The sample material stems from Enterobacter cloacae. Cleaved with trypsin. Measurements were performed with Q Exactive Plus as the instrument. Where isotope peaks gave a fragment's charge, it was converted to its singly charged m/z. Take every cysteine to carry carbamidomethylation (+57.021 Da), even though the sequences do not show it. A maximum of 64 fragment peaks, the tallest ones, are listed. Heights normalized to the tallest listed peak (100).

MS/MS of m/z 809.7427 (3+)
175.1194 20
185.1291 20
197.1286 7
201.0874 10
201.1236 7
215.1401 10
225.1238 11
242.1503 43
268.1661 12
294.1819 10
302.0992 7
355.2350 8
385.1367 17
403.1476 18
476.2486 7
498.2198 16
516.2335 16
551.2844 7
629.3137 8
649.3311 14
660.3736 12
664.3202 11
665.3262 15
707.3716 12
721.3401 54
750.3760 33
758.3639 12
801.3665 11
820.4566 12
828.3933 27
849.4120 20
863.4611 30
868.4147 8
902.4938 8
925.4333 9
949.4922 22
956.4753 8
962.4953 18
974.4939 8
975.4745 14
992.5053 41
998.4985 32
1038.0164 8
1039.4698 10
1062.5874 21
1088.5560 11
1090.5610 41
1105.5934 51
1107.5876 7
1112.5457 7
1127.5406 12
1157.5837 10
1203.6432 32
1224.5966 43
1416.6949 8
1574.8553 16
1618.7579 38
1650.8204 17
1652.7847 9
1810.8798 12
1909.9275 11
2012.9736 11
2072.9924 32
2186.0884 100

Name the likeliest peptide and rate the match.
IQLYVSRDDLPEGIYNEQFK
Confidence: 0.99

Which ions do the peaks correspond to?
225.1238 = b2-NH3 | 242.1503 = b2 | 294.1819 = y2 | 355.2350 = b3 | 551.2844 = y4 | 665.3262 = y5 | 828.3933 = y6 | 998.4985 = y8 | 1090.5610 = b9 | 1127.5406 = y9 | 1157.5837 = y19++ | 1203.6432 = b10 | 1224.5966 = y10 | 1810.8798 = y15 | 1909.9275 = y16 | 2072.9924 = y17 | 2186.0884 = y18

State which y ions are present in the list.
y2, y4, y5, y6, y8, y9, y10, y15, y16, y17, y18 and y19.

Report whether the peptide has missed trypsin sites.
The number of missed sites is 1: after R7.

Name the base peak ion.
The peak at m/z 2186.0884 belongs to y18, i.e. the last 18 residues (LYVSRDDLPEGIYNEQFK), charge 1+.